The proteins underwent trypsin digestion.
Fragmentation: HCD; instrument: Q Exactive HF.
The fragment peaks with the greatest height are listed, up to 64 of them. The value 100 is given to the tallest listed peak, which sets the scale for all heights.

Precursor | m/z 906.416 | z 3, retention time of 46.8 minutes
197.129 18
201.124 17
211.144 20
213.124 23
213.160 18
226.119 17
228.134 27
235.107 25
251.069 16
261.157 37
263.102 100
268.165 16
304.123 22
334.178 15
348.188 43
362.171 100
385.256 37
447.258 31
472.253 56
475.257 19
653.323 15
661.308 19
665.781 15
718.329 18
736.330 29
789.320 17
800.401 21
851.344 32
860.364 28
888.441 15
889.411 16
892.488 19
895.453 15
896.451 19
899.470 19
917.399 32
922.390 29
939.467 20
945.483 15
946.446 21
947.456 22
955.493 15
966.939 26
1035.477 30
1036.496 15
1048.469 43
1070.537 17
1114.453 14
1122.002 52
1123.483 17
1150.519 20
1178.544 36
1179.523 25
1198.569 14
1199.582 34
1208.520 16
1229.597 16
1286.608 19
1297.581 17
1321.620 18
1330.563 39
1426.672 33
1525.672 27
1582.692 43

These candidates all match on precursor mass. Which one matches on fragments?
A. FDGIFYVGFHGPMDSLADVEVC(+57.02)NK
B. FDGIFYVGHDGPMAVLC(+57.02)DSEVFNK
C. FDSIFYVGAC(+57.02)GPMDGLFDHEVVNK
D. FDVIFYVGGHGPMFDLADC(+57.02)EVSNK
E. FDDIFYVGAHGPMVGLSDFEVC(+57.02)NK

The answer is D, FDVIFYVGGHGPMFDLADC(+57.02)EVSNK. Matching the b and y ions to the spectrum gives 3 for A, 5 for B, 3 for C, 20 for D and 2 for E.

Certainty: almost certain, 99%
Interpreted peaks:
  213.160 VI internal
  235.107 a2+
  261.157 y2+
  263.102 b2+
  334.178 a3+
  348.188 y3+
  362.171 b3+
  447.258 y4+
  475.257 b4+
  718.329 y6-H2O+
  736.330 y6+
  851.344 y7+
  860.364 y15++
  889.411 b16-H2O++
  917.399 y17++
  922.390 y8+
  966.939 y18++
  1035.477 y9+
  1048.469 y19++
  1122.002 y20++
  1150.519 y10+
  1178.544 y21++
  1297.581 y11+
  1525.672 y13+
  1582.692 y14+